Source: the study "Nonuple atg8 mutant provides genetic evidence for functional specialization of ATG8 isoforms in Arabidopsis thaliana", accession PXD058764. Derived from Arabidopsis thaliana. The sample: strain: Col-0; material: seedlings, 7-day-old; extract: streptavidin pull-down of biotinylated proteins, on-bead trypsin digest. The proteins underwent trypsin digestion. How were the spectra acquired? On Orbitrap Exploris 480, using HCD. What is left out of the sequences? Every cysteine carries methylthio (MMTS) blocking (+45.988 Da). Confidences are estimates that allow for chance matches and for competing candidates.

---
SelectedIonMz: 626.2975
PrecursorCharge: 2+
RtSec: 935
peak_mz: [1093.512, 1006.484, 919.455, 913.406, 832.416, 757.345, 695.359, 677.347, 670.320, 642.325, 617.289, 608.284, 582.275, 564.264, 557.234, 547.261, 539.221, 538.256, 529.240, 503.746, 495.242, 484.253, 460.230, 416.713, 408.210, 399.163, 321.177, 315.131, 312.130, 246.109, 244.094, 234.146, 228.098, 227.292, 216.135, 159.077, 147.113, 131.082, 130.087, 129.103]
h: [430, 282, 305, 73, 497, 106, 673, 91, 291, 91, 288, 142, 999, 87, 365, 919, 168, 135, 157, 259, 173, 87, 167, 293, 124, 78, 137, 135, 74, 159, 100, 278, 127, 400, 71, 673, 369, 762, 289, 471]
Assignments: [(582.28, "y6"), (547.26, "y11^2+"), (131.08, "a2"), (695.36, "y7"), (159.08, "b2"), (832.42, "y8"), (129.10, "y1-18"), (1093.51, "y11"), (147.11, "y1"), (557.23, "b6"), (919.46, "y9"), (416.71, "y8^2+"), (670.32, "b7"), (130.09, "y1-17"), (617.29, "precursor-18^2+"), (1006.48, "y10"), (234.15, "y2"), (503.75, "y10^2+"), (495.24, "y5"), (539.22, "b6-18"), (460.23, "y9^2+"), (246.11, "b3"), (529.24, "a6"), (321.18, "y3"), (538.26, "y11-18^2+"), (315.13, "b4-18"), (228.10, "b3-18"), (408.21, "y4"), (757.35, "b8"), (642.33, "a7"), (677.35, "y7-18"), (564.26, "y6-18"), (399.16, "int(SSSH)"), (312.13, "int(SSH)"), (913.41, "b10-18"), (216.14, "y2-18")]
Proposed peptide: SASSSHISSSSSK, 0.90
Theoretical neutral mass: 1250.5739 Da
Precursor mass error: +5.2 ppm
Matched intensity: 94%
Backbone bonds with an ion: 11 of 12
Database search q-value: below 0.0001
Precursor neutral mass: 1250.580 Da
Order not fixed by the main ion series: S1-A2